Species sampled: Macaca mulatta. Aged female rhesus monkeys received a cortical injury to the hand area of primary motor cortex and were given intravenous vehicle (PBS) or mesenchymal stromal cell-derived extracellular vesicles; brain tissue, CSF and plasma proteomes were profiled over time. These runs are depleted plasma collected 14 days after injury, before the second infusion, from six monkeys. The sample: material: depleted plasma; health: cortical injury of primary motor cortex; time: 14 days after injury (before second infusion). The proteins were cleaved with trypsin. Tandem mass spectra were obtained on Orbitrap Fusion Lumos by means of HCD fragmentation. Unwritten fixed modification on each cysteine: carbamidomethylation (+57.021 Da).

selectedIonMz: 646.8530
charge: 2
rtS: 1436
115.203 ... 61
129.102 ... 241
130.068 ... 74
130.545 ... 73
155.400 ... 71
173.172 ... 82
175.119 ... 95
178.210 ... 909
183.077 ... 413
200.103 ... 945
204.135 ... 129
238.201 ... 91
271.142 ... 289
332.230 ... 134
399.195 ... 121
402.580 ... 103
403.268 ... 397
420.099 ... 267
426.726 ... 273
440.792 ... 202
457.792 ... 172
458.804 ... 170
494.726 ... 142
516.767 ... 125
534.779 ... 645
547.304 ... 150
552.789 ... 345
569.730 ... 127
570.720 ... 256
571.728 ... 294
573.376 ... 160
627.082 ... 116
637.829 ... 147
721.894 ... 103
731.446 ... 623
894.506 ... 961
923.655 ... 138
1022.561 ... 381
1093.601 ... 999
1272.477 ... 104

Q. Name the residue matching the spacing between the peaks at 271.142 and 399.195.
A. Peak-to-peak difference 128.053; matches glutamine (Q), residue mass 128.059.

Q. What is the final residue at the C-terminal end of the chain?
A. Lysine, K.

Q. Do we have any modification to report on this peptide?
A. No, none.

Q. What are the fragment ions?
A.
y2 204.14
y3 332.23
y4 403.27
y6 573.38
y8 731.45
y9 894.51
y10 1022.56
y11 1093.60
y11++ 547.30
b2 200.10
b3 271.14
b4 399.20
y1-H2O 129.10
b2-NH3 183.08

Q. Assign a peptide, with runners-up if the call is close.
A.
* AQAQYSAAVAKGK (confidence 0.99)

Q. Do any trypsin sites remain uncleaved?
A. Missed sites: 1, after K11.